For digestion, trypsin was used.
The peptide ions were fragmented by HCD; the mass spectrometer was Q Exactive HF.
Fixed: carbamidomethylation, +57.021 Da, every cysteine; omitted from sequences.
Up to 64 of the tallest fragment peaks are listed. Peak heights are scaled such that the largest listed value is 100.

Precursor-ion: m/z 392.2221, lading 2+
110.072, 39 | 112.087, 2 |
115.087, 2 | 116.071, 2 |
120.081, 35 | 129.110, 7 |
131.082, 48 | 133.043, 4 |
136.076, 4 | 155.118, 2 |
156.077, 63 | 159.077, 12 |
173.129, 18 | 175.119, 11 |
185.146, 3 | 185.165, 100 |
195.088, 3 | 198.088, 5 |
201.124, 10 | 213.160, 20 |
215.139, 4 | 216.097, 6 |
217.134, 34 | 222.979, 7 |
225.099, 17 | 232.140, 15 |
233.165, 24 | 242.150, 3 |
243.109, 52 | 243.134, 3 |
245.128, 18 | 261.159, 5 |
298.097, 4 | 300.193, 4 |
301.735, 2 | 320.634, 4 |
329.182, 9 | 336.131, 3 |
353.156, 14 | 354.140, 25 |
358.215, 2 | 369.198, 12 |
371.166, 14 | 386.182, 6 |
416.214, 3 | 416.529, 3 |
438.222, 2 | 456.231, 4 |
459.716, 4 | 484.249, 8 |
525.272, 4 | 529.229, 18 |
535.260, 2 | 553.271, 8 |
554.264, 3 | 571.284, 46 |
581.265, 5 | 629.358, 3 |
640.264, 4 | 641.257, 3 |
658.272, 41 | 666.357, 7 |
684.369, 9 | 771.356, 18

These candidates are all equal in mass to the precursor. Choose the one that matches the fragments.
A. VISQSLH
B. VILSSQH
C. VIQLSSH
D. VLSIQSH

Option D. For the b and y ions, the match counts are 6 for A, 5 for B, 5 for C and 8 for D.

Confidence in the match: 99%
Fragment matches: 185.165 [a2+]; 156.077 [y1+]; 243.109 [y2+]; 571.284 [y5+]; 110.072 [imm. H]; 354.140 [y3-NH3+]; 213.160 [b2+]; 173.129 [internal LS-CO]; 225.099 [y2-H2O+]; 371.166 [y3+]; 353.156 [y3-H2O+]; 201.124 [internal LS]; 329.182 [internal SIQ]; 684.369 [y6+]; 553.271 [y5-H2O+]; 484.249 [y4+]; 666.357 [y6-H2O+]; 216.097 [internal QS]; 198.088 [internal QS-H2O]; 300.193 [b3+]; 242.150 [internal IQ]; 416.214 [internal SIQS]